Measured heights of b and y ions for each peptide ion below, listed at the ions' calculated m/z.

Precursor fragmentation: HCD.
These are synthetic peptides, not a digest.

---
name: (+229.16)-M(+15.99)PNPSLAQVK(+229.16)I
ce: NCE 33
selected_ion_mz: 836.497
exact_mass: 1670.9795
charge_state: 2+
moz: [377.206, 489.360, 542.850, 588.301, 588.428, 648.398, 716.487, 770.950, 787.524, 885.470, 900.608, 956.507, 987.640, 1084.693, 1183.634, 1198.736, 1295.788]
int: [999, 340, 140, 150, 190, 220, 170, 250, 220, 30, 80, 30, 40, 360, 40, 30, 659]
annotation: ["b1", "y2", "y8²⁺", "b3", "y3", "y10²⁺", "y4", "b10²⁺", "y5", "b6", "y6", "b7", "y7", "y8", "b9", "y9", "y10"]

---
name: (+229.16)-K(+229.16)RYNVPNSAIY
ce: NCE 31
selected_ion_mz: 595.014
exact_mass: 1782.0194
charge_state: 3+
moz: [182.081, 295.165, 510.821, 560.356, 665.903, 709.419, 744.938, 801.480]
int: [100, 40, 10, 40, 120, 490, 999, 180]
annotation: ["y1", "y2", "b4²⁺", "b5²⁺", "b7²⁺", "b8²⁺", "b9²⁺", "b10²⁺"]

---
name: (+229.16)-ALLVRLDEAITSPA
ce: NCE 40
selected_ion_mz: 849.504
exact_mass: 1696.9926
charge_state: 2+
moz: [187.108, 274.140, 301.207, 414.291, 505.832, 527.375, 570.353, 605.871, 626.444, 642.862, 662.414, 712.937, 782.545, 1010.656, 1139.699, 1210.736]
int: [999, 110, 230, 160, 410, 300, 280, 280, 200, 30, 110, 40, 40, 140, 80, 100]
annotation: ["y2", "y3", "b1", "b2", "b7²⁺", "b3", "b8²⁺", "b9²⁺", "b4", "y12²⁺", "b10²⁺", "b11²⁺", "b5", "b7", "b8", "b9"]

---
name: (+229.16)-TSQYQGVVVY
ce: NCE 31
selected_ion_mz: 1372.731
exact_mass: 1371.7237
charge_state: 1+
moz: [331.218, 418.250, 546.308, 709.372, 837.430, 894.452, 993.520, 1092.589, 1191.657]
int: [90, 80, 290, 320, 450, 689, 999, 779, 400]
annotation: ["b1", "b2", "b3", "b4", "b5", "b6", "b7", "b8", "b9"]

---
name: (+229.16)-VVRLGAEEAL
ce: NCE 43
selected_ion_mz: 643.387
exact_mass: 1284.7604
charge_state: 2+
moz: [132.102, 203.139, 329.239, 332.182, 377.760, 413.279, 428.307, 477.800, 542.322, 577.840, 584.408, 754.514, 825.551, 858.468, 954.593, 957.536, 1083.636, 1154.673]
int: [907, 539, 894, 26, 105, 171, 513, 999, 999, 250, 79, 39, 53, 79, 158, 223, 158, 26]
annotation: ["y1", "y2", "b1", "y3", "b5²⁺", "b6²⁺", "b2", "b7²⁺", "b8²⁺", "b9²⁺", "b3", "b5", "b6", "y8", "b7", "y9", "b8", "b9"]

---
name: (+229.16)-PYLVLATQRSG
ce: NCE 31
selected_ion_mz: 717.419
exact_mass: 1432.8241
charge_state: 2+
moz: [163.071, 447.231, 490.286, 548.279, 603.370, 619.316, 636.387, 679.903, 702.439, 732.400, 815.523, 831.468, 886.560, 944.552, 987.608, 1107.616]
int: [80, 120, 450, 150, 769, 370, 999, 370, 929, 699, 559, 579, 480, 310, 280, 150]
annotation: ["y2", "y4", "b2", "y5", "b3", "y6", "b9²⁺", "b10²⁺", "b4", "y7", "b5", "y8", "b6", "y9", "b7", "y10"]

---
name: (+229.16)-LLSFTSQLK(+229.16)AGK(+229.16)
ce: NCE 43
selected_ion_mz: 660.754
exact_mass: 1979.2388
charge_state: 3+
moz: [343.254, 376.276, 431.300, 433.297, 456.338, 487.842, 504.334, 543.370, 551.871, 595.387, 645.911, 690.439, 719.445, 738.963, 762.961, 791.486, 861.592, 878.518, 974.676, 1006.577, 1119.661, 1189.767, 1290.815, 1437.883]
int: [999, 180, 80, 390, 460, 50, 519, 500, 20, 70, 40, 230, 30, 60, 50, 200, 140, 120, 90, 190, 100, 40, 40, 20]
annotation: ["b1", "y1", "y4²⁺", "y2", "b2", "y5²⁺", "y3", "b3", "y6²⁺", "y7²⁺", "y8²⁺", "b4", "y9²⁺", "b9²⁺", "y10²⁺", "b5", "y4", "b6", "y5", "b7", "b8", "y7", "y8", "y9"]

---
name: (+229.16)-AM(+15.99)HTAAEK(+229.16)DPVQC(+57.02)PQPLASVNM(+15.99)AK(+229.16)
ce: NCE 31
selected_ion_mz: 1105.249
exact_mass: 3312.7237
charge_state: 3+
moz: [301.207, 376.276, 447.313, 448.243, 585.302, 588.336, 594.348, 657.866, 686.349, 700.892, 708.391, 715.379, 757.386, 763.906, 780.907, 807.460, 813.440, 828.424, 877.469, 894.492, 942.997, 957.466, 965.529, 1175.108, 1175.666, 1179.140, 1210.627, 1303.677, 1314.698, 1400.777, 1429.751, 1434.216, 1560.807, 1688.866, 1884.987]
int: [40, 120, 70, 60, 40, 60, 30, 30, 20, 100, 120, 999, 30, 40, 50, 40, 170, 30, 320, 150, 50, 340, 90, 50, 360, 90, 80, 60, 70, 220, 100, 30, 70, 30, 80]
annotation: ["b1", "y1", "y2", "b2", "b3", "y9²⁺", "y3", "b8²⁺", "b4", "y11²⁺", "y4", "b9²⁺", "b5", "b10²⁺", "y12²⁺", "y5", "b11²⁺", "b6", "b12²⁺", "y6", "y15²⁺", "b7", "y7", "b17²⁺", "y9", "y17²⁺", "b18²⁺", "b20²⁺", "y20²⁺", "y11", "b9", "b22²⁺", "y12", "y13", "y15"]

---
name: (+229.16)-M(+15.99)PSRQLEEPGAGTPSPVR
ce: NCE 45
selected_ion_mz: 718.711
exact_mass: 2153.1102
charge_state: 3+
moz: [175.119, 274.187, 278.166, 357.201, 359.199, 371.240, 377.206, 458.272, 469.756, 544.292, 555.325, 561.290, 608.813, 656.373, 685.850, 713.394, 717.392, 719.370, 749.880, 784.431, 797.421, 840.937, 841.453, 845.450, 889.463, 938.505, 990.507, 1067.548, 1196.591, 1309.675, 1437.733]
int: [959, 40, 10, 10, 30, 220, 100, 80, 20, 20, 460, 30, 40, 60, 20, 200, 20, 40, 30, 120, 120, 10, 320, 20, 160, 999, 10, 200, 160, 90, 40]
annotation: ["y1", "y2", "y5²⁺", "y7²⁺", "b4²⁺", "y3", "b1", "y4", "y10²⁺", "b7²⁺", "y5", "b3", "b8²⁺", "y6", "b10²⁺", "y7", "b4", "y14²⁺", "b12²⁺", "y8", "y15²⁺", "y16²⁺", "y9", "b5", "y17²⁺", "y10", "b17²⁺", "y11", "y12", "y13", "y14"]

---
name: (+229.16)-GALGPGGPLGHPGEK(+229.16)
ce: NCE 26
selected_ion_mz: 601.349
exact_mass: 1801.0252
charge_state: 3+
moz: [287.192, 330.200, 358.229, 376.276, 398.729, 427.240, 471.313, 505.318, 528.334, 532.309, 560.819, 562.340, 572.327, 589.330]
int: [30, 619, 120, 230, 300, 140, 240, 120, 360, 140, 100, 539, 999, 30]
annotation: ["b1", "y4²⁺", "b2", "y1", "y5²⁺", "y6²⁺", "b3", "y2", "b4", "y8²⁺", "y9²⁺", "y3", "b11²⁺", "y10²⁺"]

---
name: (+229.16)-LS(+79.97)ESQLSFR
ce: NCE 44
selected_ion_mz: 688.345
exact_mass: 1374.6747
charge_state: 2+
moz: [175.119, 322.187, 343.254, 409.219, 522.303, 650.362, 737.394, 866.437]
int: [769, 120, 999, 120, 90, 50, 170, 60]
annotation: ["y1", "y2", "b1", "y3", "y4", "y5", "y6", "y7"]

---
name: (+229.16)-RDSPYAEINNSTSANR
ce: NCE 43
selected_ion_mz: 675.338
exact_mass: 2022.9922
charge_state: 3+
moz: [175.119, 193.639, 251.153, 289.162, 294.669, 343.195, 360.199, 386.271, 424.727, 432.202, 447.231, 460.245, 501.298, 524.767, 548.279, 581.309, 588.330, 635.311, 638.330, 685.383, 749.354, 762.358, 848.446, 863.397, 919.484, 976.481, 1048.526, 1105.523, 1176.560]
int: [999, 290, 889, 160, 330, 200, 210, 300, 669, 10, 360, 310, 280, 440, 230, 30, 130, 240, 120, 120, 190, 30, 330, 260, 170, 70, 210, 20, 20]
annotation: ["y1", "b1²⁺", "b2²⁺", "y2", "b3²⁺", "b4²⁺", "y3", "b1", "b5²⁺", "y8²⁺", "y4", "b6²⁺", "b2", "b7²⁺", "y5", "b8²⁺", "b3", "y6", "b9²⁺", "b4", "y7", "y14²⁺", "b5", "y8", "b6", "y9", "b7", "y10", "y11"]

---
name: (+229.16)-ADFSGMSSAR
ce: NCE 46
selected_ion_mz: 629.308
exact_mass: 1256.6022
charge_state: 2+
moz: [175.119, 246.156, 301.207, 333.188, 416.234, 420.220, 551.261, 563.303, 608.282, 650.335, 695.314, 707.356, 838.397, 842.383, 925.429, 957.409]
int: [999, 130, 260, 90, 929, 100, 50, 260, 110, 340, 100, 879, 150, 470, 70, 50]
annotation: ["y1", "y2", "b1", "y3", "b2", "y4", "y5", "b3", "y6", "b4", "y7", "b5", "b6", "y8", "b7", "y9"]

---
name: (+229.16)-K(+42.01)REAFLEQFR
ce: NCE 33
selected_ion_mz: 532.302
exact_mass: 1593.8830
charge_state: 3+
moz: [175.119, 278.692, 322.187, 343.213, 346.690, 378.732, 400.276, 450.246, 452.266, 508.808, 573.329, 579.289, 598.315, 637.359, 692.373, 710.893, 839.441, 910.478, 1039.521, 1145.652, 1273.710]
int: [579, 250, 100, 280, 50, 130, 80, 400, 240, 470, 999, 649, 40, 939, 509, 270, 240, 140, 90, 40, 20]
annotation: ["y1", "b2²⁺", "y2", "b3²⁺", "y5²⁺", "b4²⁺", "b1", "y3", "b5²⁺", "b6²⁺", "b7²⁺", "y4", "y9²⁺", "b8²⁺", "y5", "b9²⁺", "y6", "y7", "y8", "b7", "b8"]